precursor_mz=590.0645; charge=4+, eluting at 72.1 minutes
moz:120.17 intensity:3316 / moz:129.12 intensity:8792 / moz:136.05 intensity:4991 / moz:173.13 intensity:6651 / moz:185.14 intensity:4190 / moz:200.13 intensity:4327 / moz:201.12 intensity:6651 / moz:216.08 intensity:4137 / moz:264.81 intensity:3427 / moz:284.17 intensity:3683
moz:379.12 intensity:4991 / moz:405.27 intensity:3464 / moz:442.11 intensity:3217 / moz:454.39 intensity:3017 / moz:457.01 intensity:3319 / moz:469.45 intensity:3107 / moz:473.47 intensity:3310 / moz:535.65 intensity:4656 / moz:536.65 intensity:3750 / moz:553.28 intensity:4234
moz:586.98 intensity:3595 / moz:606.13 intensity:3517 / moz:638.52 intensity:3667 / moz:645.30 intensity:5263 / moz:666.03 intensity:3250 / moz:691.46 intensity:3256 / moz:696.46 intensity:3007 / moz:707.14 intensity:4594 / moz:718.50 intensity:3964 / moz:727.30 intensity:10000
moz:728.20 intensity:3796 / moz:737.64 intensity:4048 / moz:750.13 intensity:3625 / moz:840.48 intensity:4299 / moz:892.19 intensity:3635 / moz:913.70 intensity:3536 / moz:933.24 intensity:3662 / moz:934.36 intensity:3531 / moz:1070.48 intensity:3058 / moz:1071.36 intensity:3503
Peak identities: y2 +HK 284.17, y6 727.30, y7 +L 840.48, y9 +DD 1070.48, b2 +LS 201.12, y1-18 129.12, a2 173.13, Y immonium 136.05, y6 M+1 728.20
Sequence: LSQYLKEIAQLDDLSELNHK, 90%
PTMs: none
Elemental formula: C104H169N27O35
Monoisotopic mass: 2356.2274 Da
Precursor error: +0.6 ppm
Matched intensity: 31%
Backbone bonds with an ion: 5 of 19
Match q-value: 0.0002
Species: Xenopus laevis
Order not fixed by the main ion series: L1-S2, Q3-L11, S15-N18, H19-K20

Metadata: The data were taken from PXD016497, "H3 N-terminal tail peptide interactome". Sample source (organism): Xenopus laevis. Sample conditions: material: egg extract; extract: biotinylated H3.3 N-terminal tail peptide pull-down, streptavidin beads. Proteins were digested with trypsin. The spectra come from Orbitrap Fusion, and fragmentation was by HCD. Fragment m/z values are accurate only to about 0.5.